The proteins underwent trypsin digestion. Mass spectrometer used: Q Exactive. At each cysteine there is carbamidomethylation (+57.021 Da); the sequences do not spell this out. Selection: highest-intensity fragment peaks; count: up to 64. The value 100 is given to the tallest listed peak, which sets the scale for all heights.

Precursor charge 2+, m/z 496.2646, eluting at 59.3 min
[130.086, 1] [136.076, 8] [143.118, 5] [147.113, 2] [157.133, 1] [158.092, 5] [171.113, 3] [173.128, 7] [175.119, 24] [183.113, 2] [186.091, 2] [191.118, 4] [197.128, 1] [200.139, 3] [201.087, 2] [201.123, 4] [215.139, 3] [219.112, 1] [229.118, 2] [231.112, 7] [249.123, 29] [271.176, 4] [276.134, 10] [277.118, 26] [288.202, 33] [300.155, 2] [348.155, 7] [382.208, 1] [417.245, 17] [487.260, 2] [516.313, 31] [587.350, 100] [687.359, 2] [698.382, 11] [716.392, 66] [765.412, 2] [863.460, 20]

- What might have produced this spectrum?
  GAFEAVELR (0.99)

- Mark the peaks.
  internal AV-CO (143.12); y1-NH3 (158.09); internal AV (171.11); y1 (175.12); internal AF-CO (191.12); internal EA (201.09); internal VE-CO (201.12); internal AF (219.11); internal VE (229.12); internal FE-CO (249.12); y2-NH3 (271.18); b3 (276.13); internal FE (277.12); y2 (288.20); internal EAV (300.16); internal AFE (348.16); y3 (417.25); parent-H2O 2+ (487.26); y4 (516.31); y5 (587.35); y6-H2O (698.38); y6 (716.39); y7 (863.46)

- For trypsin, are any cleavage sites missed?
  No missed cleavages.

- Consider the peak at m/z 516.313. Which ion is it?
  m/z 516.313 is due to y4, that is, the last 4 residues (VELR), charge 1+.

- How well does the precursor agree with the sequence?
  The error is +1.2 ppm relative to the theoretical m/z of 496.2640.

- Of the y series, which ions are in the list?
  y1, y2, y3, y4, y5, y6 and y7.